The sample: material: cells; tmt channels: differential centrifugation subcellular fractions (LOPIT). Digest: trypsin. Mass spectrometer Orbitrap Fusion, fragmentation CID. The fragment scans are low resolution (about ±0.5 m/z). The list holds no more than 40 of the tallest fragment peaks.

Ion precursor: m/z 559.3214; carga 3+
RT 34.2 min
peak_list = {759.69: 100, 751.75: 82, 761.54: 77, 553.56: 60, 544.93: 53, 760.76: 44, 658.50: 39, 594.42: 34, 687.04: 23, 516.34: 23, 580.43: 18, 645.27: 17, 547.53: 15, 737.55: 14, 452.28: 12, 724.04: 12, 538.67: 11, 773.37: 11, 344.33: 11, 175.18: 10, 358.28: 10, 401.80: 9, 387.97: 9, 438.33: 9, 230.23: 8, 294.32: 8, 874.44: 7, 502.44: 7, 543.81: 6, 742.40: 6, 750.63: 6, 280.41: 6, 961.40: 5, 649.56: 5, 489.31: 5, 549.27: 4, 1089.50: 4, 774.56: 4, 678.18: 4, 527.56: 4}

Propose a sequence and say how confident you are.
(+229.16)-K(+229.16)QSTQGVQGER (prob. 99%)

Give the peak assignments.
m/z 175.18: y1 +R
m/z 489.31: y4 +QGE
m/z 645.27: y6 +GV
m/z 773.37: y7 +Q
m/z 874.44: y8 +T
m/z 961.40: y9 +S
m/z 1089.50: y10 +Q
m/z 294.32: b1++ +(+229.16)-K(+229.16)
m/z 358.28: b2++ +Q
m/z 401.80: b3++ +S
m/z 452.28: b4++ +T
m/z 516.34: b5++ +Q
m/z 544.93: b6++ +G
m/z 594.42: b7++ +V
m/z 658.50: b8++ +Q
m/z 687.04: b9++ +G
m/z 751.75: b10++ +E
m/z 649.56: b8-H2O++
m/z 742.40: b10-H2O++
m/z 553.56: precursor-H2O+++

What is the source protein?
Reticulon-like protein (PAPYR_1995, A0ABQ8UQI9), residues 123 to 133.

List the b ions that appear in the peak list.
b1, b2, b3, b4, b5, b6, b7, b8, b9 and b10.

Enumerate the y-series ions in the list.
y1, y4, y6, y7, y8, y9 and y10.

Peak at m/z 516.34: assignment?
That peak, m/z 516.34, is b5++: the first 5 residues (KQSTQ), charge 2+.